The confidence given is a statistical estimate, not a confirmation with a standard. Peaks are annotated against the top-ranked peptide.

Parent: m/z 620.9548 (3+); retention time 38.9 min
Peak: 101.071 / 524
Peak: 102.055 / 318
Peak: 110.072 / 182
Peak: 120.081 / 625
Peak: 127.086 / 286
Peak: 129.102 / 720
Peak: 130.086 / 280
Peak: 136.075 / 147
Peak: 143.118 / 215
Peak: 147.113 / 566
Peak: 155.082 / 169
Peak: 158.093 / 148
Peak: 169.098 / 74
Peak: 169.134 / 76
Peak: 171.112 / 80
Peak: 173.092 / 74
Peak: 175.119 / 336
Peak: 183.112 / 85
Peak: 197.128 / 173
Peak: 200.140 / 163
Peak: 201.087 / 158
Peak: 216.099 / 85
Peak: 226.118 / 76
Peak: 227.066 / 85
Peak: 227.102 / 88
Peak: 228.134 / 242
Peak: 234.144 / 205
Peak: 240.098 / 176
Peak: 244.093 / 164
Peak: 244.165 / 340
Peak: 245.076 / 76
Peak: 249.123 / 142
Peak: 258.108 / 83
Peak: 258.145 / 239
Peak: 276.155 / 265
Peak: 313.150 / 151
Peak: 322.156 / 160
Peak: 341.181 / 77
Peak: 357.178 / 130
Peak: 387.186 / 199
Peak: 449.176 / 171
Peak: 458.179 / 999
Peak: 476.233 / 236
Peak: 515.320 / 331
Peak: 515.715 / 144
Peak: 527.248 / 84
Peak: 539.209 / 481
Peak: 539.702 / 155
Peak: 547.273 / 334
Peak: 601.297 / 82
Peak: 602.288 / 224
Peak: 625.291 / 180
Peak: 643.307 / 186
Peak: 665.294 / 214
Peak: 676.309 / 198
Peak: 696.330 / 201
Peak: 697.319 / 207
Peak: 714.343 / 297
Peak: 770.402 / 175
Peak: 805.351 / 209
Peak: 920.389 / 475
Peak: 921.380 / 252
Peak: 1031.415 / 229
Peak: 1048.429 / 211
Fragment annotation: 147.113 -> y1 +K | 276.155 -> y2 +E | 476.233 -> y4 +AE | 547.273 -> y5 +A | 676.309 -> y6 +E | 805.351 -> y7 +E | 920.389 -> y8 +D | 1048.429 -> y9 +Q | 228.134 -> b2 +QV | 357.178 -> b3 +E | 643.307 -> b6 +QSA | 714.343 -> b7 +A | 129.102 -> y1-H2O | 130.086 -> y1-NH3 | 258.145 -> y2-H2O | 387.186 -> y3-H2O | 1031.415 -> y9-NH3 | 515.715 -> y9-H2O^2 | 625.291 -> b6-H2O | 696.330 -> b7-H2O | 697.319 -> b7-NH3 | 101.071 -> a1 | 200.140 -> a2 | 102.055 -> imm. E
Suggested sequence: QVEQSAAVQDEEAAEEK (confidence 99%)
Formula: C75H121N21O34; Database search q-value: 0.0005; Protein: Uncharacterized protein (D9Q98_007998, A0A9D4YTV4); Organism: Chlorella vulgaris

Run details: The sample under study is from Chlorella vulgaris. Recorded for this sample: material: whole cells; treatment: spark discharge; extract: pellet; time: directly processed. Digested with trypsin. How were the spectra acquired? On Q Exactive, using HCD.